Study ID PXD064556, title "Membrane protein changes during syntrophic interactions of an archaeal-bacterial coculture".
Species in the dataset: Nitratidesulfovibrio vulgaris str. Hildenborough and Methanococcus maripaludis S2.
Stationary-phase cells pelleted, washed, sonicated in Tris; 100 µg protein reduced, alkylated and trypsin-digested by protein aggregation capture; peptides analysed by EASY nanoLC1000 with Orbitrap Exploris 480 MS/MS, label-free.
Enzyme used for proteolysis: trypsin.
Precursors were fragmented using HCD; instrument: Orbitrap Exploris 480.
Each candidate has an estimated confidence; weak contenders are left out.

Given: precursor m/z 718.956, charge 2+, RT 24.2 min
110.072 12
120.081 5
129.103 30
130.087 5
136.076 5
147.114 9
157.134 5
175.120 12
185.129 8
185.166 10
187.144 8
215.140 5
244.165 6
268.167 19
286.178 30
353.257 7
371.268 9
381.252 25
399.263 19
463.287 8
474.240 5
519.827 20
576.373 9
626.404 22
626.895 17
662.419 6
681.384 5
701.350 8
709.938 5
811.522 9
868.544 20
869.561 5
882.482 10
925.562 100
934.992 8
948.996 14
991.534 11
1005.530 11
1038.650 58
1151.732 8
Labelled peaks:
925.56 y9
1038.65 y10
286.18 b3
381.25 b4-H2O
626.40 y5
868.54 y8
519.83 y10++
399.26 b4
268.17 b3-H2O
626.90 y12++
175.12 y1
371.27 a4
811.52 y7
576.37 y11++
463.29 y9++
187.14 int. TI-CO
185.13 b2
1151.73 y11
662.42 y13++
215.14 int. TI
157.13 a2
Ranking:
#1 LATIIGGGKPILQR, probability 0.99
Calculated monoisotopic mass: 1435.8875 Da
Explained intensity: 71%
Cleavages seen: 9 of 13
Source protein: FAD-dependent protein C-terminal domain-containing protein (DVU_0637, Q72EE1)
Position in protein: 326-339
Observed mass: 1435.897 Da
Residues whose order the peaks leave open: G8-K9, P10-Q13